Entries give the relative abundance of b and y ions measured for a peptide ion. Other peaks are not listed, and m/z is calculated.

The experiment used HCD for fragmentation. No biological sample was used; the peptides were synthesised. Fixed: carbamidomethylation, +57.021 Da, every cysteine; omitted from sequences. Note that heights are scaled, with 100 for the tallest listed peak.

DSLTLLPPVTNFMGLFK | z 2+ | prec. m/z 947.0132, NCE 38
1250.660 | 100.00 = y11
1153.607 | 26.83 = y10
1056.555 | 7.32 = y9
957.486 | 58.54 = y8
856.439 | 14.64 = y7
742.396 | 21.95 = y6
625.834 | 12.19 = y11++
595.327 | 24.39 = y5
577.307 | 7.32 = y10++
530.282 | 14.64 = b5
464.287 | 29.27 = y4
417.198 | 65.87 = b4
407.265 | 7.32 = y3
316.150 | 41.46 = b3
294.181 | 80.47 = y2
203.066 | 39.01 = b2
147.113 | 17.08 = y1

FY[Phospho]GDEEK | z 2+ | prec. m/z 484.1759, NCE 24
820.276 | 72.02 = y6
692.196 | 32.01 = b5
577.246 | 100.00 = y5
563.154 | 32.01 = b4
520.225 | 4.00 = y4
448.127 | 7.00 = b3
405.198 | 14.00 = y3
391.105 | 62.99 = b2
276.155 | 38.99 = y2
147.113 | 26.00 = y1

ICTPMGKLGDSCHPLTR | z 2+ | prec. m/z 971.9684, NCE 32
1568.767 | 56.98 = y14
1471.714 | 17.00 = y13
1340.674 | 38.99 = y12
1155.557 | 72.02 = y10
1042.474 | 71.00 = y9
985.452 | 12.00 = y8
915.426 | 14.00 = y16++
901.463 | 10.00 = b8
870.425 | 54.00 = y7
835.411 | 31.01 = y15++
784.887 | 100.00 = y14++
670.841 | 14.00 = y12++
623.362 | 13.00 = y5
486.303 | 47.00 = y4
375.170 | 11.00 = b3
274.122 | 22.00 = b2
175.119 | 14.00 = y1

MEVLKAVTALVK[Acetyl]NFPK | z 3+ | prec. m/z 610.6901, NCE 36
1229.725 | 14.00 = y11
1158.688 | 7.00 = y10
1155.681 | 5.00 = b11
1059.620 | 22.00 = y9
1056.612 | 10.00 = b10
958.572 | 24.00 = y8
943.528 | 23.00 = b9
887.535 | 32.01 = y7
872.491 | 8.00 = b8
842.479 | 2.00 = b15++
774.451 | 93.99 = y6
771.443 | 14.00 = b7
679.414 | 6.00 = y12++
675.382 | 100.00 = y5
672.375 | 21.00 = b6
601.338 | 3.00 = b5
505.277 | 31.01 = y4
473.243 | 12.00 = b4
472.268 | 2.00 = b9++
444.271 | 8.00 = y7++
391.234 | 29.00 = y3
387.729 | 12.00 = y6++
360.159 | 33.01 = b3
338.195 | 5.00 = y5++
261.090 | 66.02 = b2
244.166 | 68.99 = y2
147.113 | 14.00 = y1

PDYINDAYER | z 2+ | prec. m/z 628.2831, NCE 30
1158.506 | 54.00 = y9
1043.479 | 58.98 = y8
880.416 | 50.00 = y7
767.332 | 100.00 = y6
718.304 | 5.00 = b6
653.289 | 24.00 = y5
603.277 | 3.00 = b5
538.262 | 32.01 = y4
489.234 | 9.00 = b4
467.225 | 13.00 = y3
376.150 | 79.00 = b3
304.162 | 5.00 = y2
213.087 | 89.01 = b2
175.119 | 9.00 = y1

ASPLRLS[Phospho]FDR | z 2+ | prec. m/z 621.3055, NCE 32
1067.492 | 11.00 = b9
638.398 | 9.00 = b6
604.213 | 5.00 = y4
585.787 | 4.00 = y9++
542.271 | 31.01 = y8++
525.314 | 16.00 = b5
437.214 | 25.00 = y3
290.146 | 6.00 = y2
175.119 | 100.00 = y1
159.076 | 9.00 = b2

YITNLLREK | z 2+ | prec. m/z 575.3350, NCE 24
1003.557 | 8.00 = b8
986.599 | 2.00 = y8
874.515 | 39.99 = b7
873.515 | 100.00 = y7
772.468 | 17.00 = y6
658.425 | 9.00 = y5
605.329 | 6.00 = b5
545.341 | 18.99 = y4
493.803 | 14.00 = y8++
492.245 | 4.00 = b4
437.761 | 23.00 = b7++
437.261 | 54.98 = y7++
432.257 | 7.00 = y3
386.737 | 1.00 = y6++
378.202 | 10.00 = b3
277.155 | 35.01 = b2
276.155 | 5.00 = y2
147.113 | 15.00 = y1

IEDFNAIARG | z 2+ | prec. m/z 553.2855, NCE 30
992.480 | 38.99 = y9
863.437 | 100.00 = y8
748.410 | 34.01 = y7
601.342 | 35.01 = y6
487.299 | 20.00 = y5
416.262 | 14.00 = y4
358.161 | 23.00 = b3
303.178 | 18.01 = y3
243.134 | 50.98 = b2

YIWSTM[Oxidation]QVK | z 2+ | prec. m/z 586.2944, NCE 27
1008.518 | 3.00 = y8
895.434 | 100.00 = y7
709.355 | 35.01 = y6
622.323 | 11.00 = y5
550.266 | 2.00 = b4
521.275 | 4.00 = y4
504.763 | 3.00 = y8++
463.234 | 4.00 = b3
448.221 | 30.00 = y7++
374.240 | 2.00 = y3
277.155 | 40.99 = b2
246.181 | 2.00 = y2
147.113 | 5.00 = y1

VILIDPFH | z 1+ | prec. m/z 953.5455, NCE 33
854.477 | 2.00 = y7
798.476 | 3.00 = b7
741.393 | 10.00 = y6
651.408 | 2.00 = b6
628.309 | 8.00 = y5
554.355 | 4.00 = b5
515.225 | 29.00 = y4
400.198 | 100.00 = y3
326.244 | 26.00 = b3
303.145 | 20.00 = y2
213.160 | 30.00 = b2
156.077 | 73.00 = y1

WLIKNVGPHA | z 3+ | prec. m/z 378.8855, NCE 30
835.478 | 8.00 = y8
722.394 | 56.98 = y7
655.393 | 4.00 = b5
594.299 | 68.02 = y6
480.257 | 49.00 = y5
474.785 | 16.00 = y9++
418.243 | 17.00 = y8++
413.255 | 7.00 = b3
381.188 | 100.00 = y4
361.701 | 43.99 = y7++
324.167 | 42.99 = y3
300.171 | 13.00 = b2
271.178 | 2.00 = b4++
227.114 | 54.98 = y2

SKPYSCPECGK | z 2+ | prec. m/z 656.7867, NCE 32
1097.439 | 96.00 = y9
1000.386 | 21.00 = y8
837.323 | 49.00 = y7
750.291 | 13.00 = y6
723.313 | 1.00 = b6
613.271 | 6.00 = y10++
590.260 | 40.99 = y5
549.223 | 100.00 = y9++
500.697 | 2.00 = y8++
493.208 | 1.00 = y4
364.165 | 11.00 = y3
216.134 | 35.01 = b2
204.134 | 4.00 = y2
147.113 | 2.00 = y1

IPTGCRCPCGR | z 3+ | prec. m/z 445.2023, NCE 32
649.254 | 4.00 = y5
610.758 | 89.99 = y10++
580.244 | 2.00 = b10++
562.231 | 100.00 = y9++
511.707 | 38.99 = y8++
489.224 | 6.00 = y4
483.197 | 3.00 = y7++
232.140 | 2.00 = y2
211.144 | 2.00 = b2
175.119 | 6.00 = y1

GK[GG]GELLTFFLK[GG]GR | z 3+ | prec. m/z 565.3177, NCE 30
1107.583 | 7.00 = b9
1095.631 | 2.00 = y8
982.547 | 28.00 = y7
960.515 | 21.00 = b8
881.499 | 47.00 = y6
813.446 | 27.00 = b7
734.431 | 100.00 = y5
712.399 | 26.00 = b6
697.893 | 2.00 = y11++
599.315 | 28.00 = b5
587.362 | 91.02 = y4
554.295 | 3.00 = b9++
491.777 | 4.00 = y7++
486.231 | 5.00 = b4
480.761 | 1.00 = b8++
474.278 | 70.02 = y3
441.253 | 10.00 = y6++
407.227 | 5.00 = b7++
367.719 | 21.00 = y5++
357.188 | 2.00 = b3
356.703 | 2.00 = b6++
300.161 | 15.00 = b5++
294.185 | 9.00 = y4++
237.643 | 1.00 = y3++
232.140 | 28.00 = y2
175.119 | 5.00 = y1